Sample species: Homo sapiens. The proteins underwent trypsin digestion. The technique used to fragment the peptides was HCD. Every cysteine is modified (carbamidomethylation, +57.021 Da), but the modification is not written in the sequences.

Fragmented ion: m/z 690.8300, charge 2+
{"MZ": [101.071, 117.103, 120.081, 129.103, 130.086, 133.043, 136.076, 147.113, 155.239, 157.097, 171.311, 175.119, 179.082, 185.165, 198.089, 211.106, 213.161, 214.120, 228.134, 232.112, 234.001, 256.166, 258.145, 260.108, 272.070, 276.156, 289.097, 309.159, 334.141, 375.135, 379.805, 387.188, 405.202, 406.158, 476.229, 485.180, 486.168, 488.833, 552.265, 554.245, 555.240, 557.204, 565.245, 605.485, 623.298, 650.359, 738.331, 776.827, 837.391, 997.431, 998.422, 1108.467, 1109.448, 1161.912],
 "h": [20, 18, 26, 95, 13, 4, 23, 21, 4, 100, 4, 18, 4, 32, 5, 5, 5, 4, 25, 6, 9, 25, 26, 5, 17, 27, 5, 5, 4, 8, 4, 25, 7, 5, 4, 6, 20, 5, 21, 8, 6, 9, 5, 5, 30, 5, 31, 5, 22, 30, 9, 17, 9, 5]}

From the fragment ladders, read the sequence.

Converting the precursor at m/z 690.8300 (2+) to neutral mass gives 1379.645 Da.

For the y series, read from the C-terminus and start from water plus a proton (19.018):
y1 147.113: +128.095 = K
y2 276.156: +129.043 = E
y3 405.202: +129.046 = E
y4 552.265: +147.063 = F
y5 623.298: +71.033 = A
y6 738.331: +115.033 = D
y8 997.431: +259.100 = a gap consistent with C(+57.02) + V, or M + Q
How far from the last y ion to MH+? 383.22 = residues left unassigned

The b ions, taken from the N-terminus, build up from a proton (1.007):
b? 157.097: +156.090 = a gap consistent with R, or G + V
b? 256.166: +99.069 = V

Joining the ladders at b 256.166 and y 997.431: 128.06 = Q

These steps get as far as [156.090]VQ[259.100]DAFEEK, leaving the gaps open.

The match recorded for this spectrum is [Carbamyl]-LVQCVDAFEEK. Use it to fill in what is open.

- [Carbamyl]-L: calculated 156.090, observed 156.090
- C[Carbamidomethyl]V: calculated 259.099, observed 259.100
The peptide's calculated mass is 1379.639 Da.

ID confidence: confident, 99%
Interpreted peaks: 101.071 imm(Q); 120.081 imm(F); 129.103 a1; 130.086 y1-NH3; 133.043 imm(C(cam)); 147.113 y1; 157.097 b1; 228.134 int. VQ; 232.112 int. CV-CO; 256.166 b2; 258.145 y2-H2O; 260.108 int. CV; 276.156 y2; 289.097 int. QC; 334.141 int. DAF; 375.135 int. CVD; 387.188 y3-H2O; 405.202 y3; 406.158 int. FEE; 552.265 y4; 554.245 y9-H2O++; 623.298 y5; 738.331 y6; 997.431 y8; 1108.467 y9-NH3